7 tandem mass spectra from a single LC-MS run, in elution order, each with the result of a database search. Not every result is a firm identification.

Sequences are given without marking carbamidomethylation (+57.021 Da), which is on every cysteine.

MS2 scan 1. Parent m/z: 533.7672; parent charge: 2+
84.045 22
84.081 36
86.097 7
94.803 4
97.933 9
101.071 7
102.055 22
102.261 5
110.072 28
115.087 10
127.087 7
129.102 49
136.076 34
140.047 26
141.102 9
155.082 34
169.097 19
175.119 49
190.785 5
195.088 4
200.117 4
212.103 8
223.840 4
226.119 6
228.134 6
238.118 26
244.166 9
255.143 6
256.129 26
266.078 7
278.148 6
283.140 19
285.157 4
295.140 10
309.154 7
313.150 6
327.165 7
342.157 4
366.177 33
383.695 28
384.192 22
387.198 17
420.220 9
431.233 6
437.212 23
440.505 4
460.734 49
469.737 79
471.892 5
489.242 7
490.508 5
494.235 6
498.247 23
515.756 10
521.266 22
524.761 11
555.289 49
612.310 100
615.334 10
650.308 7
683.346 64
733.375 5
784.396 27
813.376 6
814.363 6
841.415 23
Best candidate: not identified
Precursor neutral mass: 1065.520 Da
Some peaks fit a peptide that may have been co-isolated: LHGHVAPAYETGSTR, 3+, precursor 532.60. Ions: 175.119 is y1, 420.220 is y4, 521.266 is y5, 615.334 is b6, 650.308 is y6, 813.376 is y7

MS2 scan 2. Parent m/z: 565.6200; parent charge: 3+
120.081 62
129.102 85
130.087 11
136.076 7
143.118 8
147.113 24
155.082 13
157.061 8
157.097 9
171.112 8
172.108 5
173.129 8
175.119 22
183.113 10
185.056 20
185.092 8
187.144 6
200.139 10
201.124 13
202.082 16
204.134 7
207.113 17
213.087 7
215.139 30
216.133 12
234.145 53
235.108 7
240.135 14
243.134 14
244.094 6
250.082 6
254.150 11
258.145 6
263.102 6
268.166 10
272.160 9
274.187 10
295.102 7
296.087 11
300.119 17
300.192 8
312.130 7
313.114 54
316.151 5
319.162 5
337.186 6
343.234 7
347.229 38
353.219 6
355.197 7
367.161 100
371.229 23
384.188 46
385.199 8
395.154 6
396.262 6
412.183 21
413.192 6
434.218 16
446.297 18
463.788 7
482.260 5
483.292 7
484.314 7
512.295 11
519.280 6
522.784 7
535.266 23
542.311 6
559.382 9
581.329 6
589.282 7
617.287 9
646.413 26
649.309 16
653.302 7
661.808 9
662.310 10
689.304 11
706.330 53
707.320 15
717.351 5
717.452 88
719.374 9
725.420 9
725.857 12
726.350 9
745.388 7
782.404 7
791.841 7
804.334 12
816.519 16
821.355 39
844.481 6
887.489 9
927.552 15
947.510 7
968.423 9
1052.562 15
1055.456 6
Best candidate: no confident match
Precursor neutral mass: 1693.838 Da

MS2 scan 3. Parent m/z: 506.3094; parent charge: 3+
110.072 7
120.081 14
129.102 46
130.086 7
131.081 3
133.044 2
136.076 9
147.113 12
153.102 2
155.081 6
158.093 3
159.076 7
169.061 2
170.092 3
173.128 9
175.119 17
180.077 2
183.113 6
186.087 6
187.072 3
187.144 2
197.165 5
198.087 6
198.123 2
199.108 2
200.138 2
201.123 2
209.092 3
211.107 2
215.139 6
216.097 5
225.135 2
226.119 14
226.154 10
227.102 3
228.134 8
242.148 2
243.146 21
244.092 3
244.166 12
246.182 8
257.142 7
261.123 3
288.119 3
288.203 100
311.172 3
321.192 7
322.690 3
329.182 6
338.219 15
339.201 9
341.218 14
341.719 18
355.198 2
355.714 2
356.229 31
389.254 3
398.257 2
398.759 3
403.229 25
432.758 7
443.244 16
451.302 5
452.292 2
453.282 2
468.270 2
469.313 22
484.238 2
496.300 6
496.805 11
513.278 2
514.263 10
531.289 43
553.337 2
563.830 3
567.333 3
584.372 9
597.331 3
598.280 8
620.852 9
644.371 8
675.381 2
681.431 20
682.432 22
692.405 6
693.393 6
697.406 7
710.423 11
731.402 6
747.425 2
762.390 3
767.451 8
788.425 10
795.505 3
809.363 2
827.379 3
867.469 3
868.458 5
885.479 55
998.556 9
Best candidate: unidentified
Precursor neutral mass: 1515.906 Da

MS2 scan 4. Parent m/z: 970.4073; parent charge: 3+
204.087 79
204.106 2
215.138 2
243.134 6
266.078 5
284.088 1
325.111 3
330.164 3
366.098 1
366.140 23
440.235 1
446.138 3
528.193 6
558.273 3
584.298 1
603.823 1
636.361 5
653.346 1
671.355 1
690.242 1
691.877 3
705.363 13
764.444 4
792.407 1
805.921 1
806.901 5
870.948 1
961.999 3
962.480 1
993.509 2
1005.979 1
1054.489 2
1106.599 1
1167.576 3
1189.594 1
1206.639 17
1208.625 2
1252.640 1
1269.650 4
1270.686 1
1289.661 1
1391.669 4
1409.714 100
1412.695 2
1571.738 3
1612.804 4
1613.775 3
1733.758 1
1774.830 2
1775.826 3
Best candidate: unassigned
Precursor neutral mass: 2908.200 Da

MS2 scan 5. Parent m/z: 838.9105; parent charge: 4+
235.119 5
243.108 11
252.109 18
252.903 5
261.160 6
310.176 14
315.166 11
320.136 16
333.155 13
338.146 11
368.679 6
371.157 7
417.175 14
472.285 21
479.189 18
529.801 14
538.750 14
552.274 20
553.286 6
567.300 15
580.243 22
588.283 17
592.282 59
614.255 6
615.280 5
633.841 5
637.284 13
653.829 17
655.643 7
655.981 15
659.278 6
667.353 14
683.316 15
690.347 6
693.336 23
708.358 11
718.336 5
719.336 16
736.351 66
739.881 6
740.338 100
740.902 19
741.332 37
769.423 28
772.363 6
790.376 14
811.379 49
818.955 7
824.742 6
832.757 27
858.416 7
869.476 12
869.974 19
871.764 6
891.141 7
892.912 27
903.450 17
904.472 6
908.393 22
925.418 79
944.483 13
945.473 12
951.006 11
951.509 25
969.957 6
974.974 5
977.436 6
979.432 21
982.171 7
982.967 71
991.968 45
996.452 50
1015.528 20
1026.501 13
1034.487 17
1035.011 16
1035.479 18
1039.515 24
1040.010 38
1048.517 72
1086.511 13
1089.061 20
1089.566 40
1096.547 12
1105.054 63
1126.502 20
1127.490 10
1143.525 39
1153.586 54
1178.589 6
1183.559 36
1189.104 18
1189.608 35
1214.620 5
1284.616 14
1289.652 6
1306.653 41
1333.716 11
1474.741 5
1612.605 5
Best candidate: unidentified
Precursor neutral mass: 3351.613 Da

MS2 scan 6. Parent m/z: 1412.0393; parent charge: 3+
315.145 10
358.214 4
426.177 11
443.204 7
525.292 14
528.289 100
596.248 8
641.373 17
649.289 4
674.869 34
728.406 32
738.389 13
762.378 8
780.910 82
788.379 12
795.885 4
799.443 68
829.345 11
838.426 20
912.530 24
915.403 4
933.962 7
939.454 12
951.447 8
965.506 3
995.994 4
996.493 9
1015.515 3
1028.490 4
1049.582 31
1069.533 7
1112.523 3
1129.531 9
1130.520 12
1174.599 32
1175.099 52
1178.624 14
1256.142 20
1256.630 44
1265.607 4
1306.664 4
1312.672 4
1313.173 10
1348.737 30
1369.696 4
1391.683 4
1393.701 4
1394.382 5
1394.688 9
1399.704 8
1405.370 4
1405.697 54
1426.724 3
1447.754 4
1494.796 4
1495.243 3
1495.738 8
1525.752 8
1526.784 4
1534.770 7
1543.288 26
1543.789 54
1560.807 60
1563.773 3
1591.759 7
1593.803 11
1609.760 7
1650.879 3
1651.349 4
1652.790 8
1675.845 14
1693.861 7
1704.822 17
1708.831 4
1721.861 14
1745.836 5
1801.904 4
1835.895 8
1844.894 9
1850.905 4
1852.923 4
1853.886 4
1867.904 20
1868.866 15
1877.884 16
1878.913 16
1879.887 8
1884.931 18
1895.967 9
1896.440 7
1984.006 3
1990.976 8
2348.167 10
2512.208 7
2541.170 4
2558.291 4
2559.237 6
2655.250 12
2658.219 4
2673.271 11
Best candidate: unassigned
Precursor neutral mass: 4233.096 Da

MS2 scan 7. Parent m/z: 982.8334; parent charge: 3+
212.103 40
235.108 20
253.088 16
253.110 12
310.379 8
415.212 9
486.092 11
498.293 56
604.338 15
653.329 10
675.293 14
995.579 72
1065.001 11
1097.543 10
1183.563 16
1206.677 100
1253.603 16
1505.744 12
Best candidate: no reliable match
Precursor neutral mass: 2945.478 Da

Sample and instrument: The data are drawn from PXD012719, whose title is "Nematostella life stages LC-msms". The biological material was derived from Nematostella vectensis. Proteins were subjected to digestion with trypsin. Spectra were recorded on Q Exactive using HCD fragmentation.